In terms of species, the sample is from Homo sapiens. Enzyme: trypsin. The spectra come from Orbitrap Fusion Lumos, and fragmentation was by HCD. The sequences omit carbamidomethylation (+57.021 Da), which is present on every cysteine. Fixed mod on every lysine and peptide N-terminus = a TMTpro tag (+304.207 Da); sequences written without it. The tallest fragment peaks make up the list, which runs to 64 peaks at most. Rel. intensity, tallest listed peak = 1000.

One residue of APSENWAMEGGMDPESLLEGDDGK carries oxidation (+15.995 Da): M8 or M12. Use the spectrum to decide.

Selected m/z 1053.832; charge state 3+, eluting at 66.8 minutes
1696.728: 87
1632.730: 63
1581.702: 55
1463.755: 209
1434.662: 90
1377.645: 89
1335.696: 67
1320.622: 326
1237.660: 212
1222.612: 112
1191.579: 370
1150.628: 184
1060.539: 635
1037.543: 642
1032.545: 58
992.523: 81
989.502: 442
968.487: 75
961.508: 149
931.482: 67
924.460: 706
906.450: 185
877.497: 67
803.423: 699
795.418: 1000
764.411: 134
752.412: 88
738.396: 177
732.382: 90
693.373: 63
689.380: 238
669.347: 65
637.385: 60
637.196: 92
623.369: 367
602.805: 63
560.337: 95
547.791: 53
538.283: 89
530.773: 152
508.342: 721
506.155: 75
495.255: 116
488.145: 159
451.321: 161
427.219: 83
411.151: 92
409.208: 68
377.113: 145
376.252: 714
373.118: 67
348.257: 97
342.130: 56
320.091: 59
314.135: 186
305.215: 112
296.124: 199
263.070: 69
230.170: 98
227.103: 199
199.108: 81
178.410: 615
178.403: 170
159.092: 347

Fits M12, not M8: b8 at 1191.579, b9 at 1320.622 and b11 at 1434.662. The answer is M12, corresponding to APSENWAMEGGM[+15.9949]DPESLLEGDDGK.

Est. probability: 99%
Matched peaks: y5 795.418 | y2 508.342 | b1 376.252 | y6 924.460 | b5 803.423 | y7 1037.543 | b7 1060.539 | b6 989.502 | b8 1191.579 | y3 623.369 | W immonium 159.092 | b9 1320.622 | b4 689.380 | y9 1237.660 | y11 1463.755 | PSE-H2O internal 296.124 | PE internal 227.103 | PSE internal 314.135 | y6-H2O 906.450 | y8 1150.628 | y4 738.396 | y1 451.321 | a6 961.508 | GGM[+15.9949]D internal 377.113 | whole tag 305.215 | a1 348.257 | b3 560.337 | b11 1434.662 | y11++ 732.382 | b10 1377.645 | b13 1696.728 | PESL internal 427.219 | PE-CO internal 199.108 | M[+15.9949]D internal 263.070 | PESLLE internal 669.347 | b13-CH4SO 1632.730 | GM[+15.9949]D internal 320.091 | a7 1032.545 | DPE internal 342.130 | b12 1581.702
Likely also present: VSSDALDTELLTM[+15.9949]TDMM[+15.9949]SEDEGK/3 at m/z 1053.50, with y3 637.385 | b4 693.373 | y4 752.412 | b5 764.411 | b6 877.497 | y6 968.487 | b7 992.523 | b9 1222.612 | b10 1335.696